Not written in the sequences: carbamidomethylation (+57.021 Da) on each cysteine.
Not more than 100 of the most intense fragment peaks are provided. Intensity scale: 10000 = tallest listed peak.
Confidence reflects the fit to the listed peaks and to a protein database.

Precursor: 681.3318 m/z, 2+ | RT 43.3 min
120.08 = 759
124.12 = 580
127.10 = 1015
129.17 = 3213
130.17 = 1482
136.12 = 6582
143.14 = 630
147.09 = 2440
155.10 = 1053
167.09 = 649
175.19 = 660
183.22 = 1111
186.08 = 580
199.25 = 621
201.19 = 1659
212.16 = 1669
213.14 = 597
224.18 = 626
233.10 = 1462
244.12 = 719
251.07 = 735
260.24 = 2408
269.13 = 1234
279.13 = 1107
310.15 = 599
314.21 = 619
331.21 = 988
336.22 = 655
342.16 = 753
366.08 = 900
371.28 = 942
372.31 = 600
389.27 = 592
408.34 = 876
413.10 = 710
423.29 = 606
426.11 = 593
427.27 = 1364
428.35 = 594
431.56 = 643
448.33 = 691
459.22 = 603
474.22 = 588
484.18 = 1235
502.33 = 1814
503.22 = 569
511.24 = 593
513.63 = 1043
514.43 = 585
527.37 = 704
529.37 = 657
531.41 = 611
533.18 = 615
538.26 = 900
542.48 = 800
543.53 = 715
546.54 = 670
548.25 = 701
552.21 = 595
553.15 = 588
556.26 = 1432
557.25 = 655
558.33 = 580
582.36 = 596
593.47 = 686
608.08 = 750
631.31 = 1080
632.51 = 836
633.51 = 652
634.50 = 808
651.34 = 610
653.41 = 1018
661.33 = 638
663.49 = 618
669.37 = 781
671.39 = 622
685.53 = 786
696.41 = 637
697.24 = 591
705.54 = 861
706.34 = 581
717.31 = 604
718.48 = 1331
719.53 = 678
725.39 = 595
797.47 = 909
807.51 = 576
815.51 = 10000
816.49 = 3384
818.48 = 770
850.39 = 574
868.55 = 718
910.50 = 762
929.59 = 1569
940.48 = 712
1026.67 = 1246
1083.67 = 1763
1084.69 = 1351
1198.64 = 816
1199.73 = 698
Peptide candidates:
  YDGPNPSELELK (confidence 99%)
Modifications: none
Monoisotopic mass: 1360.6511 Da
Explained intensity: 38%
Cleavages seen: 11 of 11
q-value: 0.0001
Protein match: Tight junction protein ZO-1-like (A0A913X555)
Location: 1291-1302
Protein's organism: Exaiptasia diaphana
Neutral mass: 1360.649 Da
Fragment assignments:
- y1-H2O, 129.17
- y1, 147.09
- a2, 251.07
- y2, 260.24
- b2, 279.13
- b3, 336.22
- y3-H2O, 371.28
- y3, 389.27
- y7^2, 408.34
- y4, 502.33
- y4+i, 503.22
- y5, 631.31
- y6, 718.48
- y6+i, 719.53
- y7-H2O, 797.47
- y7, 815.51
- y7+i, 816.49
- y8, 929.59
- y9, 1026.67
- y10, 1083.67
- y10+i, 1084.69
- y11, 1198.64
- y11+i, 1199.73

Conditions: The specimen is from Exaiptasia diaphana. Sample conditions: material: host tissue fraction (symbionts removed). Digest: trypsin. Instrument and fragmentation method: Orbitrap Fusion Lumos, HCD. Low-resolution MS/MS; allow 0.5 m/z on fragment masses.